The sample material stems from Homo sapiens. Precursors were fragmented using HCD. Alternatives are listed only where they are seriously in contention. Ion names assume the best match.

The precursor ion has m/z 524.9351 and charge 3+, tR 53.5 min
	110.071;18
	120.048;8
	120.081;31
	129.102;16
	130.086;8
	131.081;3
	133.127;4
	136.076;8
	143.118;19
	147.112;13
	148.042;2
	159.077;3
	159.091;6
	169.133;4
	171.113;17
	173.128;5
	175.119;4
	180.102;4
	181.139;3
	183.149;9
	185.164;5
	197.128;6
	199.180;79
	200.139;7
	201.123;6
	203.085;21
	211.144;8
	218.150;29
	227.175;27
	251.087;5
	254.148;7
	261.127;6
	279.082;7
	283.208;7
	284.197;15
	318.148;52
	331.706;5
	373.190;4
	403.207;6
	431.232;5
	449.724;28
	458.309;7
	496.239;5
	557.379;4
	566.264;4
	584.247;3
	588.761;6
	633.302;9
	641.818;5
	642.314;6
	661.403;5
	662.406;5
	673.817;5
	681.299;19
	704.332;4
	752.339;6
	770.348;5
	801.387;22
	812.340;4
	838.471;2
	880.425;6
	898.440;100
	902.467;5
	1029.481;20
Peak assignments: 147.11 y(1) +K | 218.15 y(2) +A | 496.24 y(4) +YD | 633.30 y(5) +H | 704.33 y(6) +A | 801.39 y(7) +P | 898.44 y(8) +P | 449.72 y(8)++ | 1029.48 y(9) +M | 588.76 y(10)++ +M(+15.99) | 673.82 y(12)++ +GL | 227.18 b(2) +IL | 284.20 b(3) +G | 129.10 y(1)-H2O | 130.09 y(1)-NH3 | 200.14 y(2)-H2O | 201.12 y(2)-NH3 | 880.43 y(8)-H2O | 641.82 y(12)-CH4SO++ | 199.18 a(2) | 143.12 int(LG-CO) | 171.11 int(LG) | 251.09 int(M(+15.99)M-CO) | 261.13 int(LM(+15.99)) | 279.08 int(M(+15.99)M) | 318.15 int(GLM(+15.99)) | 403.21 int(PPAH) | 431.23 int(LGLM(+15.99)) | 584.25 int(PAHYD) | 681.30 int(PPAHYD) | 110.07 immonium H | 136.08 immonium Y | 642.31 y(12)-CH4SO++ iso1
Match: ILGLM(+15.99)MPPAHYDAK, probable
Modified residues: oxidation on M5 | Elemental formula: C71H113N17O19S2 | Calculated monoisotopic mass: 1571.7840 Da | Matched intensity: 75% | Bond coverage: 11 of 13 | Precursor neutral mass: 1571.783 Da | Order not shown by the fragments: Y11-D12